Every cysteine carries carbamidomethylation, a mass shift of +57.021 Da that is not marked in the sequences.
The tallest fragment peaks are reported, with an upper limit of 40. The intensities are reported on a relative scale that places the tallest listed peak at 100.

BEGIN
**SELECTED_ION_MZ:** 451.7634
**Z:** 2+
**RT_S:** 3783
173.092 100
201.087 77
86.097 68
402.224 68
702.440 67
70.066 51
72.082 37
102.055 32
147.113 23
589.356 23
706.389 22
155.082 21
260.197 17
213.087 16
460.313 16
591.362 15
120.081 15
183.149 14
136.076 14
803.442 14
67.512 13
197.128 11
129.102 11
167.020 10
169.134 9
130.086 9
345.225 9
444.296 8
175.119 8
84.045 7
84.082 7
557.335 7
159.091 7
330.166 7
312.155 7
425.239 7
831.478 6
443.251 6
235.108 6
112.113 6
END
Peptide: AELESIIK
Confidence: 0.99
Chemical formula: C40H71N9O14; Calculated mass: 901.5120 Da; Precursor mass error: +0.2 ppm; Share of listed intensity explained: 56%; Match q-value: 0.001
Peak annotations:
84.045: E-H2O immonium
84.082: K-NH3 immonium
86.097: L/I immonium
102.055: E immonium
129.102: y1-H2O+
130.086: y1-NH3+
147.113: y1+
173.092: a2+
201.087: b2+
260.197: y2+
312.155: internal LES-H2O
330.166: internal LES
443.251: p-NH3++
460.313: y4+
589.356: y5+
702.440: y6+
831.478: y7+

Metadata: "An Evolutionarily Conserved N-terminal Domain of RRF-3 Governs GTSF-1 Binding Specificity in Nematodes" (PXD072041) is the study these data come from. The study's record names Caenorhabditis briggsae and Pristionchus pacificus. Experimental condition: material: whole animals (gravid adults); genotype: wild type; treatment: IgG control (rabbit IgG); time: adult; extract: immunoprecipitation. The protein sample was treated with trypsin for digestion. MS/MS on Q Exactive Plus, fragmentation by HCD.